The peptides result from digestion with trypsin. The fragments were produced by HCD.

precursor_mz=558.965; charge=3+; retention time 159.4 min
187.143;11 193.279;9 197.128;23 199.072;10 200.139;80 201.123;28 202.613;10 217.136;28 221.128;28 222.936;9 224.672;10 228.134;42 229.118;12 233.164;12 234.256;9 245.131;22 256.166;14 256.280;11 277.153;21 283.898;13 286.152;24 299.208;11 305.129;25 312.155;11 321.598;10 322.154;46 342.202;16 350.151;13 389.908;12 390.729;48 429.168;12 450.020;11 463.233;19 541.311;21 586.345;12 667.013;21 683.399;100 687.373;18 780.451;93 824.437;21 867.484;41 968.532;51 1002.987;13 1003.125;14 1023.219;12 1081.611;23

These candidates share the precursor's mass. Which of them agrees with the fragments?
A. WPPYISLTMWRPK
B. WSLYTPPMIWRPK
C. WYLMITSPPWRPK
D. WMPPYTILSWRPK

Candidate C. The counts of b and y ions that match are 1 for A, 1 for B, 11 for C and 1 for D.

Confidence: almost certain
Ions assigned:
  217.136 int(LM-CO)
  245.131 int(LM)
  277.153 int(YL)
  322.154 a2
  342.202 y5^2
  350.151 b2
  390.729 y6^2
  463.233 b3
  541.311 y9^2
  586.345 y4
  683.399 y5
  780.451 y6
  867.484 y7
  968.532 y8
  1081.611 y9